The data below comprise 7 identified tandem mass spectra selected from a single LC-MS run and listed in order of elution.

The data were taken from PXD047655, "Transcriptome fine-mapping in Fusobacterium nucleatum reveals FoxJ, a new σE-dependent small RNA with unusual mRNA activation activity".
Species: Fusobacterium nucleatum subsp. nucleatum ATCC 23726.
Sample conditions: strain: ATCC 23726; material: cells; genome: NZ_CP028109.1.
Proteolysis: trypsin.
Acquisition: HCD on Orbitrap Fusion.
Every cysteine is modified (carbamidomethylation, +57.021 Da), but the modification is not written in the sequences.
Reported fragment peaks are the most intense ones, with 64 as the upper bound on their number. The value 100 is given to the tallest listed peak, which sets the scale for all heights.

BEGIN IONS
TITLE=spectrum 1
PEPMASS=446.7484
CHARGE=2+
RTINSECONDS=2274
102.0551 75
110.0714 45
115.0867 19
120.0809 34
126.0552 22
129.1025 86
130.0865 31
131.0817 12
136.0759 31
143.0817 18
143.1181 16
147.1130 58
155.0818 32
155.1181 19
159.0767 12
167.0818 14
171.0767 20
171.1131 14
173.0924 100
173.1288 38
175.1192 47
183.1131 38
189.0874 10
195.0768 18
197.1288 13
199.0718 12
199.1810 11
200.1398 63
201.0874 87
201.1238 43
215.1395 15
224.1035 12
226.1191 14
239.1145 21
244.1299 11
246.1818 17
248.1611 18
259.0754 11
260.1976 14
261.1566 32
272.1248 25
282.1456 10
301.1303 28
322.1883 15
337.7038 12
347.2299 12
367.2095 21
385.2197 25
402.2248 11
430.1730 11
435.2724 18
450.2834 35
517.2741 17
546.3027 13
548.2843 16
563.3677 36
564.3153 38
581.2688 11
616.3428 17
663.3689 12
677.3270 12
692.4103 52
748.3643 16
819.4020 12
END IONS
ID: AEEIFRK
Reliability: 0.98
Alternative assignments: none found
Bond coverage: 4 of 6; Protein: Pyruvate formate-lyase-activating enzyme (pflA, D5RDZ8); Protein positions: 227-233; Order taken from the database: A1-E2, F5-R6
Explained peaks:
173.0924 a2
201.0874 b2
129.1025 y1-H2O
102.0551 imm E
147.1130 y1
692.4103 y5
563.3677 y4
450.2834 y3
120.0809 imm F
130.0865 y1-NH3
546.3027 int EIFR
337.7038 y5-H2O++
402.2248 y6-H2O++

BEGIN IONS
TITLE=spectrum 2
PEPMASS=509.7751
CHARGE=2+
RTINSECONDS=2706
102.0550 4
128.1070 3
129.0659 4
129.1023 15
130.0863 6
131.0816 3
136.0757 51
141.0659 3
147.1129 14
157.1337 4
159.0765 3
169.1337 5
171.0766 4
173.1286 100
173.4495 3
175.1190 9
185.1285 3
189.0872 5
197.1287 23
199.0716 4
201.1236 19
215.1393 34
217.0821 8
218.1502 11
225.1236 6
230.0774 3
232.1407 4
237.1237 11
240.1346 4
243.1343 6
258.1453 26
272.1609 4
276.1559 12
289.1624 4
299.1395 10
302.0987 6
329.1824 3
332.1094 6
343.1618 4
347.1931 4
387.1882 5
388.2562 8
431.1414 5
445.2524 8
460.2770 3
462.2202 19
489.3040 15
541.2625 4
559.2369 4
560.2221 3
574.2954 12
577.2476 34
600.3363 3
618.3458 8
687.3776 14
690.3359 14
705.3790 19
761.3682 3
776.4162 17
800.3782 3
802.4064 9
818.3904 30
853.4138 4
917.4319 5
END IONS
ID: ELASETGLAK
Reliability: 0.99
Alternative assignments: none found
Bond coverage: 8 of 9; Protein: Transcriptional regulator, MarR family (HMPREF0397_1266, D5RDI1); Protein positions: 53-62; Order taken from the database: G7-L8
Explained peaks:
215.1393 a2
705.3790 y7
201.1236 y2-NH3
776.4162 y8
489.3040 y5
129.1023 y1-H2O
147.1129 y1
218.1502 y2
445.2524 y9++
618.3458 y6
388.2562 y4
243.1343 b2
130.0863 y1-NH3
225.1236 b2-H2O
272.1609 int LAS
102.0550 a1
600.3363 y6-H2O

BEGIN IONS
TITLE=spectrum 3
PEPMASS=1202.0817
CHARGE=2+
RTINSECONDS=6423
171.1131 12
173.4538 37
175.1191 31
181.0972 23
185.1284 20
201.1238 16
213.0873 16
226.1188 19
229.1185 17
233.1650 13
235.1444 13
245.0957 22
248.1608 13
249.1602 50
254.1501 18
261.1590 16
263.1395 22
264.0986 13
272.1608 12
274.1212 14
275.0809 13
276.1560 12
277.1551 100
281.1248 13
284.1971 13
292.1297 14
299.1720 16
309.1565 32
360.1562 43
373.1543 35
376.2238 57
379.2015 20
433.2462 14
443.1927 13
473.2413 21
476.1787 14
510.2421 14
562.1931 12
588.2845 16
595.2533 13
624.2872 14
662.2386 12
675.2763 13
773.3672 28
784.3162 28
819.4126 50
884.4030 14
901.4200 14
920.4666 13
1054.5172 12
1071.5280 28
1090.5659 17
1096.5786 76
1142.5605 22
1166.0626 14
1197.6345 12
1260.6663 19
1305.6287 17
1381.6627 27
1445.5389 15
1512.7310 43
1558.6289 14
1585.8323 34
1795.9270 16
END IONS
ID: IYVVACGTAYYAGLQGQYFMK
Reliability: 0.90
Alternative assignments: none found
Bond coverage: 8 of 20; Protein: Glutamine--fructose-6-phosphate aminotransferase [isomerizing] (glmS, D5RD94); Protein positions: 295-315; Order taken from the database: I1-Y2, V4-Y10, G13-L14, G16-Q17, Y18-K21
Explained peaks:
277.1551 b2
376.2238 b3
249.1602 a2
1071.5280 y9
773.3672 y6
1142.5605 y10
1305.6287 y11
588.2845 y4
299.1720 int GLQ
433.2462 int YVVA
901.4200 y7
292.1297 int YAG
884.4030 y7-NH3
1054.5172 y9-NH3

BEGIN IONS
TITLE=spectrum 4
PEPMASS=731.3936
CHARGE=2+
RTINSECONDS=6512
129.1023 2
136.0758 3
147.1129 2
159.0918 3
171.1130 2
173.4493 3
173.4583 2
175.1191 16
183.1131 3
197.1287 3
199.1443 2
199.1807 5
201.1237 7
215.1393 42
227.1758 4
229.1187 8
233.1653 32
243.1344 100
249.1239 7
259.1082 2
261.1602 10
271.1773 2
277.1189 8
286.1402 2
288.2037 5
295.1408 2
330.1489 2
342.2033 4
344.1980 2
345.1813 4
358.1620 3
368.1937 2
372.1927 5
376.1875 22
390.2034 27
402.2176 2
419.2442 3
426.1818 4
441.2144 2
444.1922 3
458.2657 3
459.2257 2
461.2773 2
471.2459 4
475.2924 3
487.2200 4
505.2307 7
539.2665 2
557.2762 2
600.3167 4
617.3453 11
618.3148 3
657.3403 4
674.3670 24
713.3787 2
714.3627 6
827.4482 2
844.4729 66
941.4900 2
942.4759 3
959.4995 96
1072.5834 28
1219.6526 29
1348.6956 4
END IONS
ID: IEFIDIGGPTMLR
Reliability: 0.99
Alternative assignments: none found
Bond coverage: 10 of 12; Protein: Bifunctional purine biosynthesis protein PurH (purH, Q8REV6); Protein positions: 119-131; Order taken from the database: I6-G7, P9-T10
Explained peaks:
243.1344 b2
959.4995 y9
844.4729 y8
215.1393 a2
233.1653 int FI-CO
1219.6526 y11
1072.5834 y10
390.2034 b3
674.3670 y6
376.1875 int FID
175.1191 y1
617.3453 y5
261.1602 int FI
229.1187 int ID
277.1189 int EF
505.2307 int EFID
201.1237 int ID-CO
249.1239 int EF-CO
714.3627 y7-NH3
372.1927 b3-H2O
288.2037 y2
1348.6956 y12
657.3403 y6-NH3
600.3167 y5-NH3
342.2033 int IDI
471.2459 y9-H2O++
618.3148 b5
419.2442 y3
171.1130 int IG
402.2176 y3-NH3
259.1082 int EF-H2O
827.4482 y8-NH3
330.1489 int PTM
941.4900 y9-H2O
271.1773 y2-NH3
286.1402 int DIG

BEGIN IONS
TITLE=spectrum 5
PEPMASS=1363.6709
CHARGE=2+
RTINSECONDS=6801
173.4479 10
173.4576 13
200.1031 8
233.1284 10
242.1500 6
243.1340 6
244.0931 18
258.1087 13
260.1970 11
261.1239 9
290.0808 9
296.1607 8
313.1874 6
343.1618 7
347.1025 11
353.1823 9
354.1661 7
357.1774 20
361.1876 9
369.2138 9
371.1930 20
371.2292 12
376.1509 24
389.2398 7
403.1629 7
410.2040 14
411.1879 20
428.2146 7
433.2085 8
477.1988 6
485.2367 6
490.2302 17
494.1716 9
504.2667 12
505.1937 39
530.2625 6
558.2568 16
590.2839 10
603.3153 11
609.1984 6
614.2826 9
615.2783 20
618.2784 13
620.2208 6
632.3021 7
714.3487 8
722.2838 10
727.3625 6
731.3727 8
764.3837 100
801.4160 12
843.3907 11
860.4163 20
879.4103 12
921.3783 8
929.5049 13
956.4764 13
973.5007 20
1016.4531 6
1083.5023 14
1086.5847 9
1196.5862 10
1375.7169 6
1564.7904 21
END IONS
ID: QALDFGCEIKPATVLGFDPYDEIK
Reliability: 0.99
Alternative assignments: none found
Bond coverage: 13 of 23; Protein: Pyridine nucleotide-disulfide oxidoreductase (trxB2, D5RD10); Protein positions: 69-92; Order taken from the database: Q1-A2, F5-G6, C7-E8, I9-K10, P11-V14, G16-F17, P19-Y20, I23-K24
Explained peaks:
764.3837 y6
505.1937 int PYDE
376.1509 int DPY
1564.7904 y14
615.2783 b6-NH3
411.1879 b4-NH3
558.2568 b5-NH3
1083.5023 y9
410.2040 b4-H2O
618.2784 int PYDEI
371.2292 y3-H2O
879.4103 y7
504.2667 y4
347.1025 int GCE
260.1970 y2
1196.5862 y10
369.2138 int PATV
494.1716 int FGCE
200.1031 b2
296.1607 b3-NH3
433.2085 int LDFG
921.3783 b8
632.3021 b6
403.1629 int CEI
428.2146 b4
389.2398 y3
313.1874 b3
1016.4531 b9-H2O

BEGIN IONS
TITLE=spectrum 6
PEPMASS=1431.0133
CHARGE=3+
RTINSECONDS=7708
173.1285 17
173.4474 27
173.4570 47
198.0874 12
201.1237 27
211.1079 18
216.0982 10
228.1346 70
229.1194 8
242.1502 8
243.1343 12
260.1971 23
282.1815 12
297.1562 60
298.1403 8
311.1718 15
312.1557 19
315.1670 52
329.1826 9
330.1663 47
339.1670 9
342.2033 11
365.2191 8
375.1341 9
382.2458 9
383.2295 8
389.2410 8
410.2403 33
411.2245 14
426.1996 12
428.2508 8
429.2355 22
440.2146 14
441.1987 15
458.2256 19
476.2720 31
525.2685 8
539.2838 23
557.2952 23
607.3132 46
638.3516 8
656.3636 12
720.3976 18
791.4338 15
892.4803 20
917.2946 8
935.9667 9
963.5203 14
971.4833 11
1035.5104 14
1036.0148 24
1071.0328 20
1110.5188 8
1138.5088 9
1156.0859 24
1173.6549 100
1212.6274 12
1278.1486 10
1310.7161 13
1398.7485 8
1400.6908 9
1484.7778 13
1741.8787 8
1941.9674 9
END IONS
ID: VQSIEVFDNNMSENEMIGLAGAAEEQSSHPLATAIMSEIK
Reliability: 0.99
Alternative assignments: none found
Bond coverage: 24 of 39; Protein: Heavy metal translocating P-type ATPase (HMPREF0397_1123, D5RD38); Protein positions: 433-472; Order taken from the database: V1-Q2, F7-E15, G18-L19, G21-A22, E25-Q26, P30-L31, I39-K40
Explained peaks:
1173.6549 y11
228.1346 b2
297.1562 b3-H2O
315.1670 b3
330.1663 int SIE
607.3132 y5
410.2403 b4-H2O
476.2720 y4
201.1237 int SI
1156.0859 y23++
1036.0148 y20++ M+1
539.2838 b5-H2O
557.2952 b5
260.1971 y2
429.2355 int SIEV
1071.0328 y21++
892.4803 y8
458.2256 int QSIE
312.1557 int SIE-H2O
720.3976 y6
211.1079 b2-NH3
173.1285 int SI-CO
311.1718 int QSI-H2O
791.4338 y7
963.5203 y9
1035.5104 y20++
411.2245 b4-NH3
1310.7161 y12
1484.7778 y14
198.0874 int QS-H2O
282.1815 int PLA
1212.6274 y24++
243.1343 int IE
656.3636 b6
971.4833 y18++
342.2033 int IEV
216.0982 int QS
1278.1486 y25++
935.9667 y17++
375.1341 int NEM
1941.9674 y18
329.1826 int QSI
638.3516 b6-H2O
428.2508 b4
389.2410 y3
242.1502 int GLA
1741.8787 y16
298.1403 b3-NH3
383.2295 int PLAT
229.1194 int EV

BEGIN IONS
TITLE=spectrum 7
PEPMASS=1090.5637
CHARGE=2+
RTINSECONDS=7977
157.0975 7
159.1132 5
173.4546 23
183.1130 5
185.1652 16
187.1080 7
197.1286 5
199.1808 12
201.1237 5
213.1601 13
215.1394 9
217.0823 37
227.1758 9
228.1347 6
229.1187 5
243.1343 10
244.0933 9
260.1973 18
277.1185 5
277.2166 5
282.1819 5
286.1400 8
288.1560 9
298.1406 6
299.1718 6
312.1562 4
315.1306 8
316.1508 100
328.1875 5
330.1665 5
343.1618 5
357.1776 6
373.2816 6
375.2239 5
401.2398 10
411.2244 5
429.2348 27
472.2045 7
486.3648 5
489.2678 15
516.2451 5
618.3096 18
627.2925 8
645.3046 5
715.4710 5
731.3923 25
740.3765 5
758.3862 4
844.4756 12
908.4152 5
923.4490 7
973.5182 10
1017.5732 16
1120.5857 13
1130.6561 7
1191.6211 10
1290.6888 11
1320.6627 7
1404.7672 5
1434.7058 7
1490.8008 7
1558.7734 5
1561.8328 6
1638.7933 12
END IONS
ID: TDVLIGFNEAFEILENDLK
Reliability: 0.99
Alternative assignments: none found
Bond coverage: 15 of 18; Protein: MutL protein (HMPREF0397_1008, D5RCS3); Protein positions: 40-58; Order taken from the database: T1-D2, G6-F7, L18-K19
Explained peaks:
316.1508 b3
217.0823 b2
429.2348 b4
731.3923 y6
260.1973 y2
618.3096 y5
185.1652 int VL-CO
489.2678 y4
213.1601 int VL
1120.5857 y9
1638.7933 y14
844.4756 y7
199.1808 int LI-CO
401.2398 a4
243.1343 int EI
1191.6211 y10
973.5182 y8
288.1560 a3
215.1394 int EI-CO
227.1758 int LI
244.0933 int NE
315.1306 int NEA
1434.7058 y12
472.2045 int LEND
1320.6627 y11
298.1406 b3-H2O
357.1776 int LEN
277.1185 int FE
343.1618 int NDL
229.1187 int DL
411.2244 b4-H2O
201.1237 int DL-CO
328.1875 int DVL
375.2239 y3
Apparently also in the isolation window: GVEYGLASLCIGGGMGTALILK (2+), giving b2 157.0975, b3 286.1400, y3 373.2816, y4 486.3648, y7 715.4710, y11 1017.5732, y12 1130.6561, y13 1290.6888, y15 1490.8008, y16 1561.8328